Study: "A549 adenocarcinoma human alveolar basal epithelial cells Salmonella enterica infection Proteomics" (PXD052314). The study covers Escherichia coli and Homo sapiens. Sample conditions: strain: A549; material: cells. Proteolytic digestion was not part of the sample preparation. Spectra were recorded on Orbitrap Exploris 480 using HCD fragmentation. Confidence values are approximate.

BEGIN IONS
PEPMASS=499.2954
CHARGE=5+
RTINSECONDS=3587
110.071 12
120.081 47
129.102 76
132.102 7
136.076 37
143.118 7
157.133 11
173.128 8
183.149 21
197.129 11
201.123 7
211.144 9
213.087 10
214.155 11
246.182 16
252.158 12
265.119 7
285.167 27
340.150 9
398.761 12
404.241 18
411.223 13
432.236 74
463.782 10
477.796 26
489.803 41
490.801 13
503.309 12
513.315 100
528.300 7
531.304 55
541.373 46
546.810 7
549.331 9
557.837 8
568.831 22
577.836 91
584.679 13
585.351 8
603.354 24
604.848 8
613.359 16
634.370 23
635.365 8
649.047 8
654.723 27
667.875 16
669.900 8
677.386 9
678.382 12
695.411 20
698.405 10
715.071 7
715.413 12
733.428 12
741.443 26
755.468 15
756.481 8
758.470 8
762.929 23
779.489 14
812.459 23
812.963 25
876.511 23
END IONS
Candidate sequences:
1) RQFVPIKVEQIEAGTPGRLRVV, secure
Formula: C112H190N34O30 | Monoisotopic mass: 2491.4387 Da | Error: +0.8 ppm | Bonds covered: 12 of 21 | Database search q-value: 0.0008 | From protein: Thioredoxin reductase 1, cytoplasmic (TXNRD1, Q16881) | Protein positions: 399-420
Ions assigned: 120.08 -> imm F | 183.15 -> int. PI-CO | 197.13 -> int. VP | 211.14 -> int. PI | 285.17 -> b2 | 398.76 -> y7++ | 404.24 -> a3 | 432.24 -> b3 | 477.80 -> y9++ | 503.31 -> a4 | 513.32 -> y10++ | 531.30 -> b4 | 549.33 -> b9++ | 568.83 -> y11-H2O++ | 577.84 -> y11++ | 584.68 -> y16+++ | 604.85 -> b10-NH3++ | 613.36 -> b10++ | 654.72 -> y18+++ | 669.90 -> b11++ | 695.41 -> int. PIKVEQ | 698.41 -> y13++ | 741.44 -> b6 | 762.93 -> y14++ | 779.49 -> y7-NH3 | 812.46 -> y15++ | 812.96 -> y15++ iso1 | 876.51 -> y16++